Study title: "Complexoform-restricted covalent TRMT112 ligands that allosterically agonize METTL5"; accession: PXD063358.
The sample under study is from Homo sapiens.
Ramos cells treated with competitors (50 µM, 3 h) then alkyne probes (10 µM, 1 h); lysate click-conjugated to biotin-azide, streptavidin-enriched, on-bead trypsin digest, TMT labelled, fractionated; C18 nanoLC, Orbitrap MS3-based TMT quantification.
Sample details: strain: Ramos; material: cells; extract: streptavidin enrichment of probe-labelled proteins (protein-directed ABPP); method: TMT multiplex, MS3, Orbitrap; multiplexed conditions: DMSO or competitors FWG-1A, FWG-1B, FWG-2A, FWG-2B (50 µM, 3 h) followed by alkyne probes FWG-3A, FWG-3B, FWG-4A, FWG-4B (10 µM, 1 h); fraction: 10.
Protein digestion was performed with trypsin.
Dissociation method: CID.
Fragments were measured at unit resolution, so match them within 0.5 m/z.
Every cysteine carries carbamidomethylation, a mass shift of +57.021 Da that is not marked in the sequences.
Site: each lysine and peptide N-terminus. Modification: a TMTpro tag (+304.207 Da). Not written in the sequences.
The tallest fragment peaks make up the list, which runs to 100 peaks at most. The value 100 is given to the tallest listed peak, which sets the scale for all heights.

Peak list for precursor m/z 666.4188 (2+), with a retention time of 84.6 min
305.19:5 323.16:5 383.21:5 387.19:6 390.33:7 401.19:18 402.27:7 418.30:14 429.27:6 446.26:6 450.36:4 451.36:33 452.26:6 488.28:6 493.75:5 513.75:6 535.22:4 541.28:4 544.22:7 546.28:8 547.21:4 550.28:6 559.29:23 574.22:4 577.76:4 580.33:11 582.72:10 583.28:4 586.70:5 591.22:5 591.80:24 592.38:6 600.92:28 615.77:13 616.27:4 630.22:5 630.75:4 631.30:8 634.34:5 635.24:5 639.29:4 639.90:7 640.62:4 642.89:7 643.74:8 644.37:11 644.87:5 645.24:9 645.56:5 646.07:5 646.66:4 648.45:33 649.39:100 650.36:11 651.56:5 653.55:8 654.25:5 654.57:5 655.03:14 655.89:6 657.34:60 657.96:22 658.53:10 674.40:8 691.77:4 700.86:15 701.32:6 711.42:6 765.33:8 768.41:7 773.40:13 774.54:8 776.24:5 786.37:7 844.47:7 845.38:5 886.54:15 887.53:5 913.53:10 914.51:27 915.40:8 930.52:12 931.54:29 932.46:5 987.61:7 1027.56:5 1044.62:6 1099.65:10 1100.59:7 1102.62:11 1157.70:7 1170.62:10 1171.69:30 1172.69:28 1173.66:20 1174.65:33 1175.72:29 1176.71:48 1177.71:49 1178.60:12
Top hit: LQQVLTGLR [very strong]
Modifications: only the fixed ones
Formula: C53[13C]7H107N15[15N]2O16
Mass error: -2.0 ppm
Share of listed intensity explained: 19%
Backbone bonds with an ion: 8 of 8
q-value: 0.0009
From protein: Tubulin-specific chaperone D (TBCD, Q9BTW9)
Position in protein: 791-799
Species: Homo sapiens
Stretches of unproven order: none
Peak assignments: 446.26 y4+ | 559.29 y5+ | 786.37 y7+ | 914.51 y8+ | 418.30 b1+ | 546.28 b2+ | 674.40 b3+ | 773.40 b4+ | 886.54 b5+ | 987.61 b6+ | 1044.62 b7+ | 1157.70 b8+ | 541.28 y5-H2O+ | 768.41 y7-H2O+ | 1027.56 b7-NH3+ | 390.33 a1+ | 657.34 precursor-H2O++ | 887.53 b5+ isotope | 915.40 y8+ isotope